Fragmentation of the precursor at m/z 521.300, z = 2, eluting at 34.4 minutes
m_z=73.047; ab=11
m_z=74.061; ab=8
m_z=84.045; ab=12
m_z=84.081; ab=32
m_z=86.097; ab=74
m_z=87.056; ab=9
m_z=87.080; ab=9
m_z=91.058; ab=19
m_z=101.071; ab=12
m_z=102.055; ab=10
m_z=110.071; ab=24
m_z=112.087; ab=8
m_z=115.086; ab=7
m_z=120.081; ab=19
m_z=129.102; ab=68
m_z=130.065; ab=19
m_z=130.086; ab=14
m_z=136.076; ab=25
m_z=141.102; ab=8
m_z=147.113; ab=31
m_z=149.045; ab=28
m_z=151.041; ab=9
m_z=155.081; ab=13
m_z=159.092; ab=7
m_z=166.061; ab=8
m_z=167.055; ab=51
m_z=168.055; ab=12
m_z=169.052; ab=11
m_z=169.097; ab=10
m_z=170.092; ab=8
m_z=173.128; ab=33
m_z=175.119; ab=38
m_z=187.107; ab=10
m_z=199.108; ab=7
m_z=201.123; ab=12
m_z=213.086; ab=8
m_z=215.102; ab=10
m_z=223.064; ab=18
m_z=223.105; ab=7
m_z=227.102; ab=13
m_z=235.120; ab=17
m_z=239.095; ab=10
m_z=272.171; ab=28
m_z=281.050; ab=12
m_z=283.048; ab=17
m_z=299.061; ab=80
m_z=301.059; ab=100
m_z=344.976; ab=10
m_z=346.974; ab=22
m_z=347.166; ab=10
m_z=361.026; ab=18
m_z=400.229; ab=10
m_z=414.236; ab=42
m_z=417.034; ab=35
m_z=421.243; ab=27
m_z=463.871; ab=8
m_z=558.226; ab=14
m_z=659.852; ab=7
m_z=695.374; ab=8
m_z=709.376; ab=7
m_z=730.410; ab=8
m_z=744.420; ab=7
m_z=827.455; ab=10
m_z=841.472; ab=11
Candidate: SLPAQEAVVK
Confidence: fairly confident, 90%
Modified residues: none | Cleavages seen: 3 of 9 | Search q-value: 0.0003 | From protein: Copper-transporting ATPase 2 (ATP7B, P35670) | Position in protein: 137-146 | Observed mass: 1040.585 Da
Peak annotations: Imm-E-H2O = 84.05, Imm-K-NH3 = 84.08, Imm-L/I = 86.10, Imm-Q = 101.07, Imm-E = 102.06, y1-H2O = 129.10, y1-NH3 = 130.09, y1 = 147.11, a2 = 173.13, b2 = 201.12, y8²⁺ = 421.24, y7 = 744.42, y8 = 841.47

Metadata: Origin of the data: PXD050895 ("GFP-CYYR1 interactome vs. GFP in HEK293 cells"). Source organism: Homo sapiens. The sample: strain: HEK293; material: cell lysate; extract: GFP-Trap affinity pull-down. Enzyme used for proteolysis: trypsin. Run on Q Exactive HF-X, fragmented with HCD.